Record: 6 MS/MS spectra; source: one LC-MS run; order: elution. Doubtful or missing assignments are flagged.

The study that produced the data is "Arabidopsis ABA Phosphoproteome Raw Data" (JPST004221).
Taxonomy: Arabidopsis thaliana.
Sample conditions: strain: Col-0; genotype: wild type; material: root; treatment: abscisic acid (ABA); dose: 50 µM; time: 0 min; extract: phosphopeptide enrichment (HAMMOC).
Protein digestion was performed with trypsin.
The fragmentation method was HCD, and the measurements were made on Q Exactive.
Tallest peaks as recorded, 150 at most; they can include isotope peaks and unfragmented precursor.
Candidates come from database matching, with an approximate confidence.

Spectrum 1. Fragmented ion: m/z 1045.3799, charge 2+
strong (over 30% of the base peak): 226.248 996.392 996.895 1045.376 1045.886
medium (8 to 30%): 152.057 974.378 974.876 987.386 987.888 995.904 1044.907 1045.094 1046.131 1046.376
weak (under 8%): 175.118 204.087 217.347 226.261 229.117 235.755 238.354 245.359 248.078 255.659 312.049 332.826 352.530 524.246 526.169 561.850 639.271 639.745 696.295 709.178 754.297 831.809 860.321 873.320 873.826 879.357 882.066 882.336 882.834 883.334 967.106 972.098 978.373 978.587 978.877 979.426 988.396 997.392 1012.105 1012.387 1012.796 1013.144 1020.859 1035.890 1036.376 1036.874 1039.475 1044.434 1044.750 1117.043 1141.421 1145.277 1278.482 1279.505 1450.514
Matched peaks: 175.118: y1, 524.246: y4, 639.271: y5, 754.297: y6, 1012.387: y8, 1141.421: y9, 1278.482: y10, 639.745: y10(2+), 229.117: b2, 831.809: y14-98(2+), 882.336: y15-98(2+), 996.392: p-98(2+), 1036.376: p-18(2+), 1045.376: p(2+), 882.834: y15-98(2+)+i, 883.334: y15-98(2+)+2i, 996.895: p-98(2+)+i, 997.392: p-98(2+)+2i, 1036.874: p-18(2+)+i, 1045.886: p(2+)+i
Call: VETS[+79.9663]EADHEEEDDGYER (prob. 0.95)

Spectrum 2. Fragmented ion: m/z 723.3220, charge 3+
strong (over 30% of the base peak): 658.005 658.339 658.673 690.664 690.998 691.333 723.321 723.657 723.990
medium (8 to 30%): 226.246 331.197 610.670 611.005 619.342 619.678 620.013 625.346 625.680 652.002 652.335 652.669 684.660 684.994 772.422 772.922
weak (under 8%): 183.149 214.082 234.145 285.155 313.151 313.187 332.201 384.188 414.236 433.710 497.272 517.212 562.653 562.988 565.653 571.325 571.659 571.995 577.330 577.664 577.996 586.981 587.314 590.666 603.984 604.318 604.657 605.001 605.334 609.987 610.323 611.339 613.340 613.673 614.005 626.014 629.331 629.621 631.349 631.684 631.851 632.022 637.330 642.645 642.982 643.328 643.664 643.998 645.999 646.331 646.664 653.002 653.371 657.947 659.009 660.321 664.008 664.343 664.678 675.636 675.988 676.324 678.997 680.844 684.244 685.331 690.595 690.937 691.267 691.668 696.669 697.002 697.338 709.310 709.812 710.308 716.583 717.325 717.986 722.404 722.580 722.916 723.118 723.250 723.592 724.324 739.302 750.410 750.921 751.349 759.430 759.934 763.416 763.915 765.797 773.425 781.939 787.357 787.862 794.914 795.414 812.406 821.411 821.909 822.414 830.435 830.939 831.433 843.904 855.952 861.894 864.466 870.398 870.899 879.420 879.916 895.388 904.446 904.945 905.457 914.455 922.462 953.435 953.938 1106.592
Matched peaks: 234.145: y2, 331.197: y3, 710.308: y6, 433.710: y7(2+), 517.212: y8(2+), 709.310: y12(2+), 787.357: y13(2+), 843.904: y14(2+), 879.420: y15(2+), 751.349: b7, 313.187: y3-18, 414.236: y4-98, 660.321: y12-98(2+), 794.914: y14-98(2+), 830.435: y15-98(2+), 214.082: b3-98, 313.151: b4-98, 384.188: b5-98, 497.272: b6-98, 653.371: b7-98, 680.844: b13-98(2+), 870.398: b16-98(2+), 690.664: p-98(3+), 717.325: p-18(3+), 723.321: p(3+), 332.201: y3+i, 690.998: p-98(3+)+i, 691.333: p-98(3+)+2i, 691.668: p-98(3+)+3i, 709.812: y12(2+)+i, 723.657: p(3+)+i, 723.990: p(3+)+2i, 724.324: p(3+)+3i, 787.862: y13(2+)+i, 795.414: y14-98(2+)+i, 830.939: y15-98(2+)+i, 831.433: y15-98(2+)+2i, 870.899: b16-98(2+)+i, 879.916: y15(2+)+i
Call: S[+79.9663]GSVAIRPSSIS[+79.9663]RPTT[+79.9663]PSK (prob. 0.30); else SGS[+79.9663]VAIRPSSIS[+79.9663]RPTT[+79.9663]PSK (prob. 0.20); else S[+79.9663]GSVAIRPS[+79.9663]SISRPTT[+79.9663]PSK (prob. 0.15); else S[+79.9663]GSVAIRPSS[+79.9663]ISRPTT[+79.9663]PSK (prob. 0.10)
The doubt is over which residue is modified.

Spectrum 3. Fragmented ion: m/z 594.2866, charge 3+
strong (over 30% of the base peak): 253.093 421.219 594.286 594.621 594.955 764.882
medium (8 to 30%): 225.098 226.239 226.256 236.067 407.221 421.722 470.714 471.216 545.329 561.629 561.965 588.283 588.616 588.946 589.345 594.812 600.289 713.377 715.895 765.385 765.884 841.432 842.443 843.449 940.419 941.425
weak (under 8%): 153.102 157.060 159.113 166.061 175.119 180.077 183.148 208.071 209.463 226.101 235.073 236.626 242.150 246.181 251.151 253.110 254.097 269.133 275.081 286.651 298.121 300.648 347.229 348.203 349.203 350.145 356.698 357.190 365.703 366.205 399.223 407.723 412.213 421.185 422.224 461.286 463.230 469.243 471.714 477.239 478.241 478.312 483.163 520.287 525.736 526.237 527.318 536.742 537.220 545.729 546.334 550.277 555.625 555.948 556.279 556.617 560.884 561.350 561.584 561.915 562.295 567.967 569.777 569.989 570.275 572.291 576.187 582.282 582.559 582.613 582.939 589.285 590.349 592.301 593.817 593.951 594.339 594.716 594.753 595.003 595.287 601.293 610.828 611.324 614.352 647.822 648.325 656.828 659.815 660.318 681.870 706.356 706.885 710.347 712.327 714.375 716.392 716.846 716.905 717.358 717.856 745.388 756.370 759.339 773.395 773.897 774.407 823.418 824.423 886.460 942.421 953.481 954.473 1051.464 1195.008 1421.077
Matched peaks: 246.181: y2, 347.229: y3, 545.329: y5, 712.327: y6, 940.419: y8, 470.714: y8(2+), 659.815: y11(2+), 764.882: y13(2+), 253.093: b2, 350.145: b3, 463.230: b4, 600.289: b5, 300.648: b5(2+), 713.377: b6, 357.190: b6(2+), 841.432: b7, 421.219: b7(2+), 527.318: y5-18, 614.352: y6-98, 745.388: y7-98, 842.443: y8-98, 525.736: y9-18(2+), 610.828: y11-98(2+), 715.895: y13-98(2+), 756.370: y13-17(2+), 582.282: b5-18, 823.418: b7-18, 412.213: b7-18(2+), 569.777: b10-98(2+), 759.339: b13-18(2+), 225.098: a2, 572.291: a5, 561.629: p-98(3+), 588.283: p-18(3+), 588.616: p-17(3+), 594.286: p(3+), 242.150: int(LQ), 251.151: int(LH), 348.203: int(HPL), 399.223: int(PTTV), 461.286: int(PLHL), 589.345: int(PLHLQ), 226.101: a2+i, 254.097: b2+i, 349.203: int(HPL)+i, 421.722: b7(2+)+i, 422.224: b7(2+)+2i, 471.216: y8(2+)+i, 471.714: y8(2+)+2i, 526.237: y9-18(2+)+i, 546.334: y5+i, 561.965: p-98(3+)+i, 562.295: p-98(3+)+2i, 570.275: b10-98(2+)+i, 588.946: p-17(3+)+i, 589.285: p-17(3+)+2i, 590.349: int(PLHLQ)+i, 594.621: p(3+)+i, 601.293: b5+i, 660.318: y11(2+)+i, 714.375: b6+i, 716.392: y13-98(2+)+i, 765.385: y13(2+)+i, 765.884: y13(2+)+2i, 843.449: y8-98+i, 941.425: y8+i, 942.421: y8+2i
Call: DHPLHLQPMS[+79.9663]PTTVK (prob. 0.99)

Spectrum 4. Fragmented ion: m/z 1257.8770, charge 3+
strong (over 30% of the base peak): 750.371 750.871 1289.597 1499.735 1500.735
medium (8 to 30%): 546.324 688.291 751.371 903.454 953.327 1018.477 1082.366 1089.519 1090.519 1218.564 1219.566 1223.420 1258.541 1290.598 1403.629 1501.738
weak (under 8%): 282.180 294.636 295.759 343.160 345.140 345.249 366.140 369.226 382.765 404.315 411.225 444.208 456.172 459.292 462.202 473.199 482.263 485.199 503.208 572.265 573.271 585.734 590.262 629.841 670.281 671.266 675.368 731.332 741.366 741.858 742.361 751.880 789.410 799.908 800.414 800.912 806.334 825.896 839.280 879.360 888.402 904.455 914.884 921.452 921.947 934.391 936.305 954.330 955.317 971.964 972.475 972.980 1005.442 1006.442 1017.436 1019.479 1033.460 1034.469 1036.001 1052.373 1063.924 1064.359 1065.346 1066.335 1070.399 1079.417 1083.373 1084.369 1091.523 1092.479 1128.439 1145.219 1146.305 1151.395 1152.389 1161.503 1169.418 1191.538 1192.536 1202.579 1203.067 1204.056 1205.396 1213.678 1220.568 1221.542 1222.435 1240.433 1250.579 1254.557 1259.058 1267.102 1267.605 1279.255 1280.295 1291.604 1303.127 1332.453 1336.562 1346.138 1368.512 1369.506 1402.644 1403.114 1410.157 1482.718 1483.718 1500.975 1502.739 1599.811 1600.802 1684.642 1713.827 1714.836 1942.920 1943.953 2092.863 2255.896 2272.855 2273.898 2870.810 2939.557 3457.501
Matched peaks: 345.249: y3, 459.292: y4, 546.324: y5, 675.368: y6, 789.410: y7, 903.454: y8, 1018.477: y9, 1089.519: y10, 1218.564: y11, 1289.597: y12, 1499.735: y14, 750.371: y14(2+), 799.908: y15(2+), 1713.827: y16, 921.452: y17(2+), 1942.920: y18, 971.964: y18(2+), 1036.001: y19(2+), 1202.579: y22(2+), 1410.157: y27(2+), 503.208: b6, 688.291: b8, 839.280: b9, 953.327: b10, 1082.366: b11, 1169.418: b12, 1240.433: b13, 1368.512: b15, 2272.855: b23, 1482.718: y14-17, 741.366: y14-18(2+), 741.858: y14-17(2+), 485.199: b6-18, 670.281: b8-18, 671.266: b8-17, 936.305: b10-17, 1064.359: b11-18, 1065.346: b11-17, 1151.395: b12-18, 1222.435: b13-18, 1223.420: b13-17, 2255.896: b23-17, 282.180: int(PIA), 343.160: int(QDV), 345.140: int(TQD), 411.225: int(PIAE), 444.208: int(TQDV), 462.202: int(SM[+15.9949]VQ), 473.199: int(QTQD), 482.263: int(PIAEA), 742.361: y14-17(2+)+i, 750.871: y14(2+)+i, 751.371: y14(2+)+2i, 800.414: y15(2+)+i, 800.912: y15(2+)+2i, 904.455: y8+i, 921.947: y17(2+)+i, 954.330: b10+i, 1019.479: y9+i, 1083.373: b11+i, 1084.369: b11+2i, 1090.519: y10+i, 1091.523: y10+2i, 1152.389: b12-18+i, 1219.566: y11+i, 1220.568: y11+2i, 1290.598: y12+i, 1291.604: y12+2i, 1369.506: b15+i, 1483.718: y14-17+i, 1500.735: y14+i, 1501.738: y14+2i, 1502.739: y14+3i, 1714.836: y16+i
Call: VGSGSDNAC[+47.9847]NESAGASM[+15.9949]VQTQDVPIAEADNNESNVVK (prob. 0.90)

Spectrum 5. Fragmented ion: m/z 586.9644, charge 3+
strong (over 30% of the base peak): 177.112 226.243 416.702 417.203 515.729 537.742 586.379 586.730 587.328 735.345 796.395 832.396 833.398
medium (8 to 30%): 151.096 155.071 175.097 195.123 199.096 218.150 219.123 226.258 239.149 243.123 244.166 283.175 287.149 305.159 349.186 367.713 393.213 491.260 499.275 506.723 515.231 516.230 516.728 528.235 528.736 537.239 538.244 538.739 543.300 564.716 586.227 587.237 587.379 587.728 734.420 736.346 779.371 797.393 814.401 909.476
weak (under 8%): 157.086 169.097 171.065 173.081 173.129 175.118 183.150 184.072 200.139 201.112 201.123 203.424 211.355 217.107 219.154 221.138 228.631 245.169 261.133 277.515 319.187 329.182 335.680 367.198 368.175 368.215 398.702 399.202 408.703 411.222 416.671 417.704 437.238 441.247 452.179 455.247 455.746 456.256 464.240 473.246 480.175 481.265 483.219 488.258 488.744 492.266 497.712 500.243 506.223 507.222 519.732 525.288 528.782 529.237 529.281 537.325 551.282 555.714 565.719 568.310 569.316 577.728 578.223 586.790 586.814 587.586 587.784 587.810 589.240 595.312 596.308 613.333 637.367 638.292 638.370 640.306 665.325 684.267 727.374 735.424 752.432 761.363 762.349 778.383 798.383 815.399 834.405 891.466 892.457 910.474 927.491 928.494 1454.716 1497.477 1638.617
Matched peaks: 244.166: y2, 638.292: y5, 735.345: y6, 368.175: y6(2+), 832.396: y7, 416.702: y7(2+), 473.246: y8(2+), 500.243: b5, 613.333: b6, 727.374: b8, 814.401: b9, 927.491: b10, 637.367: y6-98, 319.187: y6-98(2+), 734.420: y7-98, 367.713: y7-98(2+), 464.240: y8-18(2+), 483.219: b5-17, 596.308: b6-17, 796.395: b9-18, 909.476: b10-18, 589.240: int(PPLNS[+79.9663]), 245.169: y2+i, 368.215: y7-98(2+)+i, 417.203: y7(2+)+i, 417.704: y7(2+)+2i, 638.370: y6-98+i, 735.424: y7-98+i, 736.346: y6+i, 797.393: b9-18+i, 815.399: b9+i, 833.398: y7+i, 834.405: y7+2i, 910.474: b10-18+i, 928.494: b10+i
Call: VGTQNLGGSLPPLNS[+79.9663]PK (prob. 0.99)

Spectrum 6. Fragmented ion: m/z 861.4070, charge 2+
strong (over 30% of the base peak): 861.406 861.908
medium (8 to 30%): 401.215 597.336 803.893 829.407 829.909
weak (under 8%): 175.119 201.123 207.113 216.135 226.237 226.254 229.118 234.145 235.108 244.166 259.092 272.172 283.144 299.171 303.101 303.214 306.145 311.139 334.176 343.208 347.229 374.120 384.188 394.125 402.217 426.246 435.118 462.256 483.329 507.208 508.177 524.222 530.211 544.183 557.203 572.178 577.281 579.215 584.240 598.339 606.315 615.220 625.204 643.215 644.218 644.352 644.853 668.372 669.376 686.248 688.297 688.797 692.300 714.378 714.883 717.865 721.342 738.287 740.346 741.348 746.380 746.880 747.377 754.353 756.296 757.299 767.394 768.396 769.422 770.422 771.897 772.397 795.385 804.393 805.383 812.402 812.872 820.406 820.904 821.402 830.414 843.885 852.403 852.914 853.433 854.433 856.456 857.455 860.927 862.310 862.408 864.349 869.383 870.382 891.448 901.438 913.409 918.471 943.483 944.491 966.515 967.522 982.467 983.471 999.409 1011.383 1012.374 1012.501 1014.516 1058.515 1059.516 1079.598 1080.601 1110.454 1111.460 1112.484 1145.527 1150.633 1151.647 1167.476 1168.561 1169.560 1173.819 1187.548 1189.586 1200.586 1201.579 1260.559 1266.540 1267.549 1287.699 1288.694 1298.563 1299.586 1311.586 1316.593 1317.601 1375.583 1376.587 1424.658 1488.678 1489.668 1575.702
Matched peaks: 234.145: y2, 347.229: y3, 462.256: y4, 577.281: y5, 740.346: y6, 853.433: y7, 966.515: y8, 1079.598: y9, 1150.633: y10, 1287.699: y11, 644.352: y11(2+), 717.865: y12(2+), 746.380: y13(2+), 803.893: y14(2+), 435.118: b4, 572.178: b5, 643.215: b6, 756.296: b7, 869.383: b8, 982.467: b9, 1145.527: b10, 1260.559: b11, 1375.583: b12, 688.297: b12(2+), 1488.678: b13, 1575.702: b14, 216.135: y2-18, 714.378: y13-64(2+), 771.897: y14-64(2+), 795.385: y14-17(2+), 508.177: b5-64, 579.215: b6-64, 625.204: b6-18, 692.300: b7-64, 738.287: b7-18, 805.383: b8-64, 918.471: b9-64, 1311.586: b12-64, 544.183: a5, 615.220: a6, 829.407: p-64(2+), 852.403: p-18(2+), 861.406: p(2+), 394.125: int(YDD), 507.208: int(IYDD), 644.218: b6+i, 644.853: y11(2+)+i, 688.797: b12(2+)+i, 714.883: y13-64(2+)+i, 741.348: y6+i, 746.880: y13(2+)+i, 747.377: y13(2+)+2i, 757.299: b7+i, 772.397: y14-64(2+)+i, 804.393: y14(2+)+i, 829.909: p-64(2+)+i, 830.414: p-64(2+)+2i, 854.433: y7+i, 861.908: p(2+)+i, 862.408: p(2+)+2i, 870.382: b8+i, 967.522: y8+i, 983.471: b9+i, 1080.601: y9+i, 1288.694: y11+i, 1376.587: b12+i, 1489.668: b13+i
Call: DN[+0.9840]GM[+15.9949]HALIIYDDLSK (prob. 0.99)